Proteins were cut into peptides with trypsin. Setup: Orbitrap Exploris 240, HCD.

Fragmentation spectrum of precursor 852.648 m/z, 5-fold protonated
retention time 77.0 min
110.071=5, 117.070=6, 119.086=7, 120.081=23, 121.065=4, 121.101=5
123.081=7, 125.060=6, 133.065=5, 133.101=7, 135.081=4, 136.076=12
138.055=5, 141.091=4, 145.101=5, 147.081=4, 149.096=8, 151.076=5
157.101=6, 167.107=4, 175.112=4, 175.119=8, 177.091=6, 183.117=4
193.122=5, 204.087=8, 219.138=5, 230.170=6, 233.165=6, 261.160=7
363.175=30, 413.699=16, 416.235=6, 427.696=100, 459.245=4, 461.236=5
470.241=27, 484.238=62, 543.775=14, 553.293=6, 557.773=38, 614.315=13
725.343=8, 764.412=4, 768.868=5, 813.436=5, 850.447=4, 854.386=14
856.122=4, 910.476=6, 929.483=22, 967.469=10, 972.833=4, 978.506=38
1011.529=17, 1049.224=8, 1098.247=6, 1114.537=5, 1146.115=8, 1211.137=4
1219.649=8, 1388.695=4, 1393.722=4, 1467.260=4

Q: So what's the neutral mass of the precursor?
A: The expression (m/z − 1.00728) × 5 evaluates to 4258.204 Da.

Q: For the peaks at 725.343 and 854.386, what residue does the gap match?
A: The residue matching the gap of 129.043 is glutamate (E), residue mass 129.043.

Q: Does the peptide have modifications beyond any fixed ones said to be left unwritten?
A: Yes. Mods: a TMT 6/10/11-plex tag on the N-terminus and a TMT 6/10/11-plex tag on K19.

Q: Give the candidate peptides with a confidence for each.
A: (tmt)-ADHGDEIFLVFGYQFGNIK(tmt)LPYTEEEEQLSRR - confident, 99%

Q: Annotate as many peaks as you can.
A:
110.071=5 imm H, 117.070=6 ?, 119.086=7 ?, 120.081=23 imm F, 121.065=4 ?, 121.101=5 ?
123.081=7 ?, 125.060=6 ?, 133.065=5 ?, 133.101=7 ?, 135.081=4 ?, 136.076=12 imm Y
138.055=5 ?, 141.091=4 ?, 145.101=5 ?, 147.081=4 ?, 149.096=8 ?, 151.076=5 ?
157.101=6 ?, 167.107=4 ?, 175.112=4 ?, 175.119=8 y1+, 177.091=6 ?, 183.117=4 ?
193.122=5 ?, 204.087=8 ?, 219.138=5 ?, 230.170=6 intact tag, 233.165=6 internal IF-CO, 261.160=7 internal IF
363.175=30 b5++, 413.699=16 ?, 416.235=6 b2+, 427.696=100 b6++, 459.245=4 y7++, 461.236=5 ?
470.241=27 ?, 484.238=62 b7++, 543.775=14 ?, 553.293=6 b3+, 557.773=38 b8++, 614.315=13 b9++
725.343=8 b5+, 764.412=4 y17+++, 768.868=5 y12++, 813.436=5 y18+++, 850.447=4 ?, 854.386=14 b6+
856.122=4 y19+++, 910.476=6 y20+++, 929.483=22 y21+++, 967.469=10 b7+, 972.833=4 ?, 978.506=38 y22+++
1011.529=17 y23+++, 1049.224=8 y24+++, 1098.247=6 y25+++, 1114.537=5 b8+, 1146.115=8 y17++, 1211.137=4 y18-NH3++
1219.649=8 y18++, 1388.695=4 ?, 1393.722=4 y21++, 1467.260=4 y22++

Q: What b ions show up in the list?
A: b2, b3, b5, b6, b7, b8 and b9.

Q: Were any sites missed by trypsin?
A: Missed cleavages: 2; C-terminal to K19 and R31.